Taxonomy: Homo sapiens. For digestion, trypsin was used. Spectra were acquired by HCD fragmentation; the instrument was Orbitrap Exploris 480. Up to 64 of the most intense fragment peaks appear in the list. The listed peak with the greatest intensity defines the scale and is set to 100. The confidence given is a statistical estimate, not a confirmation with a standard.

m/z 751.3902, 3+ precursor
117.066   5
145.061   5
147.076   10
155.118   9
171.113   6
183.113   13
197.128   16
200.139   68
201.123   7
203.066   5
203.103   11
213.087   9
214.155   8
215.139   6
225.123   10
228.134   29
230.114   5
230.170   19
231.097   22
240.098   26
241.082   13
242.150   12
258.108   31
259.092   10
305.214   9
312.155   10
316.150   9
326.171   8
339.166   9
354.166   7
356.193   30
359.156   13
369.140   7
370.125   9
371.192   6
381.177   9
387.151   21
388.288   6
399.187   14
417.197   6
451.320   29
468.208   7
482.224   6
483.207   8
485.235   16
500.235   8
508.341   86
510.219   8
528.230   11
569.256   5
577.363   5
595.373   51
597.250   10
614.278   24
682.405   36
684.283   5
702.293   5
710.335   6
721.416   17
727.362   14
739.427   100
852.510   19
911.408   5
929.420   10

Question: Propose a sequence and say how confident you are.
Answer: NLQEEISDLTEQLGSSGK[TMTpro]
Chance of being right: 99%

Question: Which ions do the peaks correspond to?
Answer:
451.320,y1
508.341,y2
595.373,y3
682.405,y4
739.427,y5
852.510,y6
228.134,b2
356.193,b3
485.235,b4
614.278,b5
727.362,b6
929.420,b8
577.363,y3-H2O
721.416,y5-H2O
339.166,b3-NH3
468.208,b4-NH3
597.250,b5-NH3
710.335,b6-NH3
911.408,b8-H2O
200.139,a2
117.066,internal GS-CO
145.061,internal GS
171.113,internal LG
183.113,internal IS-H2O
197.128,internal LT-H2O
201.123,internal IS
203.066,internal SD
203.103,internal TE-CO
213.087,internal TE-H2O
214.155,internal LQ-CO
215.139,internal LT
230.114,internal QE-CO
231.097,internal TE
240.098,internal QE-H2O
241.082,internal EE-H2O
242.150,internal LQ
258.108,internal QE
259.092,internal EE
316.150,internal ISD
359.156,internal TEQ
369.140,internal QEE-H2O
371.192,internal LQE
387.151,internal QEE
417.197,internal SDLT
500.235,internal LQEE
305.214,cleaved tag

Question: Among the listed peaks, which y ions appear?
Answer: y1, y2, y3, y4, y5 and y6.